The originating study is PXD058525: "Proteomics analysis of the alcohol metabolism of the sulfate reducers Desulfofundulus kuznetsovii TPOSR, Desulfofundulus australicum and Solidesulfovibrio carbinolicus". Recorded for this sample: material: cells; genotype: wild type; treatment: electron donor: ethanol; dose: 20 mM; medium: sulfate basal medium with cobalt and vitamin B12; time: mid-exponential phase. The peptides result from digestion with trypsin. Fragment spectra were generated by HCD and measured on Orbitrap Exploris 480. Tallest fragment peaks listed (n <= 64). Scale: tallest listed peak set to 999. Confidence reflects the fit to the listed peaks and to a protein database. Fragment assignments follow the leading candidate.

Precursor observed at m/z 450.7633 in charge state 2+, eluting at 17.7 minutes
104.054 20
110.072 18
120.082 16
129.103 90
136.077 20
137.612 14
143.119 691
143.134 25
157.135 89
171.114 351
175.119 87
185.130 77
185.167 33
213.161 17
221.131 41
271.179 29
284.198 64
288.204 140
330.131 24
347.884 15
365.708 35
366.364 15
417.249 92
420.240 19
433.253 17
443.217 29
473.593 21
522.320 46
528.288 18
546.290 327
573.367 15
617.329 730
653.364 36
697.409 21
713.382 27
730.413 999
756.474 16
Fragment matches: 730.413: y6 | 617.329: y5 | 143.119: a2 | 171.114: b2 | 546.290: y4 | 288.204: y2 | 417.249: y3 | 157.135: internal-LA-CO | 175.119: y1 | 185.130: internal-LA | 284.198: b3 | 365.708: y6++ | 185.167: internal-VL-CO | 271.179: y2-NH3 | 443.217: internal-LAEE | 713.382: y6-NH3 | 330.131: internal-AEE | 213.161: internal-VL
Peptide candidates:
1. AVLAEEIR (99%)
Elemental formula: C39H69N11O13
Monoisotopic mass: 899.5076 Da
Precursor error: +4.9 ppm
Explained intensity: 89%
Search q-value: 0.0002
Source protein: 1-deoxy-D-xylulose-5-phosphate synthase (dxs, A0A4V0YQT4)
Protein positions: 30-37
Precursor neutral mass: 899.512 Da
Residues the ladder does not order: A1-V2